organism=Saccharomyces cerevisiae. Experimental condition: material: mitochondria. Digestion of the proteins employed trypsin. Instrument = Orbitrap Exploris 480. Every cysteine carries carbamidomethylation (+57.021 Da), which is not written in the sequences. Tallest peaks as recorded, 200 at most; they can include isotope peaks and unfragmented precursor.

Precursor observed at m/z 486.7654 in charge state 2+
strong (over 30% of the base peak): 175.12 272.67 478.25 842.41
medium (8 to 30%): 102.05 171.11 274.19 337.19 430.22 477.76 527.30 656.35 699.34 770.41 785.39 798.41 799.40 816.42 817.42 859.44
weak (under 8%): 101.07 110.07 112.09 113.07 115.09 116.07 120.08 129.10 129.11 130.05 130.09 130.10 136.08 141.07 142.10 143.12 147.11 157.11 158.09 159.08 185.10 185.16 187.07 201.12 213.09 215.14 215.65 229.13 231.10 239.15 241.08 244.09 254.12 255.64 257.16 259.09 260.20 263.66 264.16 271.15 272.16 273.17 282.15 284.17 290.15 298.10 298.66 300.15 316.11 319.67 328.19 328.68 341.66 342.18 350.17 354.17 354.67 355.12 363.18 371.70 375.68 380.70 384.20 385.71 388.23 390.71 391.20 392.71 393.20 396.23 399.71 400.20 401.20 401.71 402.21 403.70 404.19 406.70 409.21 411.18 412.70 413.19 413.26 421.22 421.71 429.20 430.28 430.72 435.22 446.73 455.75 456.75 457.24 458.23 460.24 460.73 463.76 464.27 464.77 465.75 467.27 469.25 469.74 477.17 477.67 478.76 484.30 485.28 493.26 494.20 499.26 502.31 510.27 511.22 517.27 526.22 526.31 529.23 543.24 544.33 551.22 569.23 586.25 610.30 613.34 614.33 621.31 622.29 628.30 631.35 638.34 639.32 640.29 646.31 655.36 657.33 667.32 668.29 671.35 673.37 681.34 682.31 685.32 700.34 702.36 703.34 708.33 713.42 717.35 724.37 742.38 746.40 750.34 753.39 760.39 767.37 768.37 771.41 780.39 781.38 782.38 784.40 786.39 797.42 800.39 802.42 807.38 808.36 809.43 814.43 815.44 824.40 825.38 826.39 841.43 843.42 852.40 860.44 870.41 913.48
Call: LGEENRVR (99%)
Formula: C39H69N15O14 | Mass error: +1.4 ppm | Matched intensity: 76% | From protein: Cytochrome b-c1 complex subunit 2, mitochondrial (QCR2, P07257) | Residues: 225-232 | Organism: Saccharomyces cerevisiae | Measured neutral mass: 971.516 Da | Termini: one end was not made by the enzyme | Order not fixed by the main ion series: none
Assigned peaks:
| m/z | ion |
|---|---|
| 175.12 | y1 |
| 274.19 | y2 |
| 430.28 | y3 |
| 544.33 | y4 |
| 272.67 | y4^2 |
| 673.37 | y5 |
| 337.19 | y5^2 |
| 802.42 | y6 |
| 401.71 | y6^2 |
| 859.44 | y7 |
| 430.22 | y7^2 |
| 171.11 | b2 |
| 300.15 | b3 |
| 429.20 | b4 |
| 543.24 | b5 |
| 699.34 | b6 |
| 350.17 | b6^2 |
| 798.41 | b7 |
| 399.71 | b7^2 |
| 157.11 | y1-H2O |
| 158.09 | y1-NH3 |
| 257.16 | y2-NH3 |
| 413.26 | y3-NH3 |
| 527.30 | y4-NH3 |
| 264.16 | y4-NH3^2 |
| 655.36 | y5-H2O |
| 656.35 | y5-NH3 |
| 328.19 | y5-H2O^2 |
| 328.68 | y5-NH3^2 |
| 784.40 | y6-H2O |
| 785.39 | y6-NH3 |
| 392.71 | y6-H2O^2 |
| 393.20 | y6-NH3^2 |
| 841.43 | y7-H2O |
| 842.41 | y7-NH3 |
| 421.22 | y7-H2O^2 |
| 421.71 | y7-NH3^2 |
| 282.15 | b3-H2O |
| 411.18 | b4-H2O |
| 682.31 | b6-NH3 |
| 341.66 | b6-NH3^2 |
| 781.38 | b7-NH3 |
| 143.12 | a2 |
| 272.16 | a3 |
| 401.20 | a4 |
| 671.35 | a6 |
| 770.41 | a7 |
| 477.76 | p-H2O^2 |
| 478.25 | p-NH3^2 |
| 159.08 | int GE-CO |
| 187.07 | int GE |
| 231.10 | int EE-CO |
| 241.08 | int EE-H2O |
| 244.09 | int EN |
| 259.09 | int EE |
| 271.15 | int NR |
| 298.10 | int GEE-H2O |
| 316.11 | int GEE |
| 499.26 | int ENRV |
| 529.23 | int EENR |
| 102.05 | immonium E |
| 112.09 | immonium R-NH3 |
| 129.11 | immonium R |
| 273.17 | y4^2+i |
| 402.21 | a4+i |
| 430.72 | y7^2+i |
| 478.76 | p-NH3^2+i |
| 700.34 | b6+i |
| 786.39 | y6-NH3+i |
| 843.42 | y7-NH3+i |
| 860.44 | y7+i |